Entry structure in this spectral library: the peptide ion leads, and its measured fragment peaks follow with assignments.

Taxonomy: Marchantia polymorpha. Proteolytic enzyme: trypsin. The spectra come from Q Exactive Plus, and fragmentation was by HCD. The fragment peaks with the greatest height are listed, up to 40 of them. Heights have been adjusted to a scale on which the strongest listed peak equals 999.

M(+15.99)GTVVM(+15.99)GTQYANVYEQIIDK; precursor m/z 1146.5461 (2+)
129.102	201	y1-H2O
138.054	257	?
147.113	413	y1
204.086	283	?
205.064	830	b2
262.138	629	y2
288.100	524	b3-H2O
306.112	700	b3
341.180	217	b4-CH4SO
359.172	288	?
375.223	714	y3
377.184	375	a4
387.167	821	b4-H2O
405.180	453	b4
440.247	239	b5-CH4SO
476.257	211	?
486.236	406	b5-H2O
488.306	374	y4
504.247	444	b5
587.282	291	b6-CH4SO
616.360	335	y5
745.401	371	y6
908.468	971	y7
909.457	244	?
942.499	459	?
969.456	247	?
1007.530	213	y8
1114.530	339	?
1121.579	427	y9
1192.621	573	y10
1355.677	665	y11
1465.739	217	y12-H2O
1466.703	201	y12-NH3
1483.713	353	?
1584.755	313	?
1641.812	999	y14
1724.815	403	?
1788.875	560	?
1789.801	386	?
1887.848	212	?
Assignment confidence: 0.99

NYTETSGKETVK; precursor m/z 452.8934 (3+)
101.071	199	?
107.049	366	?
129.102	763	y1-H2O
130.086	396	y1-NH3
131.082	146	?
136.076	969	immonium Y
146.060	189	?
147.113	686	y1
168.077	230	?
169.061	189	?
175.119	190	?
186.087	257	?
203.102	470	int(TE-CO)
231.097	446	int(TE)
232.140	210	?
233.092	302	?
240.133	164	?
250.119	999	a2
275.103	207	?
285.156	168	?
360.200	191	?
374.714	268	y7 2+
406.195	168	?
420.211	131	?
420.712	156	?
421.535	172	?
425.237	498	y8 2+
441.542	498	?
443.233	189	?
443.730	329	?
461.248	279	?
475.227	132	?
476.272	151	y4
480.753	774	y9-H2O 2+
489.759	545	y9 2+
531.276	174	y10-H2O 2+
540.283	756	y10 2+
661.387	178	y6
748.418	235	y7
849.466	427	y8
Assignment confidence: 0.99

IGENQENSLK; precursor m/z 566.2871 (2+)
102.055	158	immonium E
110.071	100	?
129.102	226	y1-H2O
130.086	133	y1-NH3
143.118	91	a2
147.113	307	y1
159.076	71	int(GE-CO)
171.113	415	b2
175.119	139	?
183.112	79	?
187.071	142	int(GE)
200.102	96	?
200.139	230	?
231.077	65	?
232.141	178	?
243.106	75	int(NQ)
244.165	83	?
300.155	78	b3
347.228	133	y3
402.234	72	?
451.265	155	?
461.273	162	y4
502.268	76	?
549.274	92	?
557.745	122	?
588.343	60	?
590.317	287	y5
701.344	109	y6-NH3
702.356	121	?
703.346	118	?
718.368	128	y6
789.385	79	?
803.433	81	?
815.381	85	y7-NH3
832.416	352	y7
840.426	94	?
903.466	195	?
961.455	180	y8
1001.448	166	y9-NH3
1018.480	999	y9
Assignment confidence: 0.99